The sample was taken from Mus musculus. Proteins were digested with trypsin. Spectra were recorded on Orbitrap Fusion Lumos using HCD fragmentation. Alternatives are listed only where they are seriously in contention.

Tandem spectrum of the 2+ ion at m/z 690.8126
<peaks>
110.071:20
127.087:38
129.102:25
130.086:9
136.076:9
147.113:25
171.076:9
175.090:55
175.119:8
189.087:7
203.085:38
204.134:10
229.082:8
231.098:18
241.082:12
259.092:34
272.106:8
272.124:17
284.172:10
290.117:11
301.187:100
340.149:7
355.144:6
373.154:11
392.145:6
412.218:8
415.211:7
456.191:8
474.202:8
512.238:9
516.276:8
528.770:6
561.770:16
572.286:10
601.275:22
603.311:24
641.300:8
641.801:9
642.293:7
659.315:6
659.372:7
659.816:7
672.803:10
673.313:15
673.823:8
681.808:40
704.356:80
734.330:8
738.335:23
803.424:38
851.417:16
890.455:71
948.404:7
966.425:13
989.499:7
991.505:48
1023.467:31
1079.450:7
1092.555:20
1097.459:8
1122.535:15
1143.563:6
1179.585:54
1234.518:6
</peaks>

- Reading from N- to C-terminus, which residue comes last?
  The residue is lysine (K).

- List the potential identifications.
  EEVGDLHGEMHK
Reliability: very high, 99%

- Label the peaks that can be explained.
  110.07 → Imm-H
129.10 → y(1)-H2O
130.09 → y(1)-NH3
147.11 → y(1)
231.10 → a(2)
241.08 → b(2)-H2O
259.09 → b(2)
272.12 → internal VGD
284.17 → y(2)
340.15 → b(3)-H2O
415.21 → y(3)
512.24 → y(9)(2+)
561.77 → y(10)(2+)
601.28 → y(5)
681.81 → prec-H2O(2+)
738.34 → y(6)
851.42 → y(7)
948.40 → b(9)-H2O
966.43 → b(9)
1023.47 → y(9)
1079.45 → b(10)-H2O
1097.46 → b(10)
1122.54 → y(10)
1234.52 → b(11)